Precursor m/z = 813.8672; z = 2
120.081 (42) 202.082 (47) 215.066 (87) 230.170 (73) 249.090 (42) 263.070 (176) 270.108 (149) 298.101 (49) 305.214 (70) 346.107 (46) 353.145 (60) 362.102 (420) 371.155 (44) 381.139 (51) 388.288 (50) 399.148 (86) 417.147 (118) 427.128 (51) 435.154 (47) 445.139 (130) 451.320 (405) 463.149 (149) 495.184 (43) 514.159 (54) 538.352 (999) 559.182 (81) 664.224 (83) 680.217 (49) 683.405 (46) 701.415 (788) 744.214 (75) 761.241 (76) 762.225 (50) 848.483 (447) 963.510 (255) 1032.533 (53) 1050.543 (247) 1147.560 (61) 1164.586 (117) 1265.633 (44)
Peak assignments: y1 +K(tmtpro) (451.320); y2 +S (538.352); y3 +Y (701.415); y4 +F (848.483); y5 +D (963.510); y6 +S (1050.543); y7 +N (1164.586); y8 +T (1265.633); b2 +(ac)-GD (215.066); b3 +M(ox) (362.102); b4 +T (463.149); b6 +NS (664.224); y3-H2O (683.405); y6-H2O (1032.533); y7-NH3 (1147.560); b3-CH4SO (298.101); b4-CH4SO (399.148); b4-H2O (445.139); b5-H2O (559.182); b7-H2O (761.241); b7-NH3 (762.225); a4 (435.154); internal NS (202.082); internal M(ox)T (249.090); internal DM(ox) (263.070); imm(F) (120.081); tag ion (305.214)
Putative peptide: (ac)-GDM(ox)TNSDFYSK(tmtpro)
Match probability: 0.99
Elemental formula: C63[13C]7H104N14[15N]2O26S | Precursor error: -0.3 ppm | Cleavages seen: 9 of 10 | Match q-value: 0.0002 | From protein: Plasma membrane calcium-transporting ATPase 2 (Atp2b2, P11506) | Neutral mass: 1625.720 Da | Stretches of unproven order: G1-D2

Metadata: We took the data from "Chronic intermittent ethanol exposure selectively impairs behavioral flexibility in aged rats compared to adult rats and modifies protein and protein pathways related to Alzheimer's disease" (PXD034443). Sample species: Rattus norvegicus. Sample conditions: material: hippocampus; time: aged (70 weeks old at start); tmt mix: ethanol gavage and water gavage rats; fraction: 10. The digestion used trypsin. Spectrometer: Q Exactive HF.